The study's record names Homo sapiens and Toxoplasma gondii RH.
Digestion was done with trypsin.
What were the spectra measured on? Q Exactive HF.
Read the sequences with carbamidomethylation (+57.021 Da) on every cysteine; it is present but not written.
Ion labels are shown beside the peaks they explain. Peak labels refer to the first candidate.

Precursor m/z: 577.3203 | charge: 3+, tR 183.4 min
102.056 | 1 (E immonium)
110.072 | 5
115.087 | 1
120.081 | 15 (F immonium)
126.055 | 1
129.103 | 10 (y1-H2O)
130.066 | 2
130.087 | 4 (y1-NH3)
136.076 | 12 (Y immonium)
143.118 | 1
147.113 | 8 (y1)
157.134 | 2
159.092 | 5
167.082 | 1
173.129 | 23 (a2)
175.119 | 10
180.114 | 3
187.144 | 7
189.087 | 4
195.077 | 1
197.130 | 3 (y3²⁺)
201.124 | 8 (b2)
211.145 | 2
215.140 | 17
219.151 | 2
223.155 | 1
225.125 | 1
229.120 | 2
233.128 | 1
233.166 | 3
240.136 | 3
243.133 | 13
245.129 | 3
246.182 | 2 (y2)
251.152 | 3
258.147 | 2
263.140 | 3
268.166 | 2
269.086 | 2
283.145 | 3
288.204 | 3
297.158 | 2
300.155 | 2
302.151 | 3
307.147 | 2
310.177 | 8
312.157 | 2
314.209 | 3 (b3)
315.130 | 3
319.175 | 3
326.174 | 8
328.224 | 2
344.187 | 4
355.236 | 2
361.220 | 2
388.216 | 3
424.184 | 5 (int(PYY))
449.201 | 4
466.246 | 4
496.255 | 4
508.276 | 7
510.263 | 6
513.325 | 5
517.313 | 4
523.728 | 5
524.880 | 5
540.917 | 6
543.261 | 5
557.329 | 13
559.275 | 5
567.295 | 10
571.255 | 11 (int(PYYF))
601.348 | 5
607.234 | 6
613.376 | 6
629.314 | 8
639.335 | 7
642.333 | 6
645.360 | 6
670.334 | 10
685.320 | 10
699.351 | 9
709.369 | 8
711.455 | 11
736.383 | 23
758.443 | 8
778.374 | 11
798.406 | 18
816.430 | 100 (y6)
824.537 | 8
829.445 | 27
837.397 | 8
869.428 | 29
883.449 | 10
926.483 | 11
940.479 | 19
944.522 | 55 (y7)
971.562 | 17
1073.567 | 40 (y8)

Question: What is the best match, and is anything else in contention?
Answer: SIIETIEKPYYFVK
Probability: 0.99

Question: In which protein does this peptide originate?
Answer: Synaptobrevin family protein (BN1205_017280, B9PHP5, Toxoplasma gondii), residues 110 to 123.

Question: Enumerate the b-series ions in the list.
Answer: b2 and b3.

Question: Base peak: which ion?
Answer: Identity of m/z 816.430: y6 - the last 6 residues (PYYFVK), charge 1+.

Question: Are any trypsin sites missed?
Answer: No, none.